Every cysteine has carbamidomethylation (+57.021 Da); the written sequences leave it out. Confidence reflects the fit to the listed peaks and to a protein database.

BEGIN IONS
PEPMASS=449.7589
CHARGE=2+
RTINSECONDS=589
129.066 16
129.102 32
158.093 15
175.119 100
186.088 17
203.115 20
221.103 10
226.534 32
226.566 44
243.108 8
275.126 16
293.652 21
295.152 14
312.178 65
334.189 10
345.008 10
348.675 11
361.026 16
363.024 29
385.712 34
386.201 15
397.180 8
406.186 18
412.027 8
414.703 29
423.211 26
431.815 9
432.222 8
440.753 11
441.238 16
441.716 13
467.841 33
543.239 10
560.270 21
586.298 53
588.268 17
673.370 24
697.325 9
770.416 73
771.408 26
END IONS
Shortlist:
- KPGESKPR (prob. 0.85)
- another sequence or form (prob. 0.15)
Elemental formula: C38H67N13O12
Precursor error: +0.0 ppm
Bonds covered: 3 of 7
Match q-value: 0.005
Order taken from the database: G3-P7
Marked peaks: {"158.09": "y1-NH3", "175.12": "y1", "385.71": "y7^2", "440.75": "precursor-H2O^2", "441.24": "precursor-NH3^2", "673.37": "y6", "770.42": "y7"}

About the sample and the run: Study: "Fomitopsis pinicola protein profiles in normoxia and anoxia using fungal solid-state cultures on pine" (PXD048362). Taxon: Fomitopsis pinicola. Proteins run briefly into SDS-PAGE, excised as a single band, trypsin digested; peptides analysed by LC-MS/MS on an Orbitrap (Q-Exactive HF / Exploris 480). Cleavage enzyme: trypsin. Source instrument: Orbitrap Exploris 480.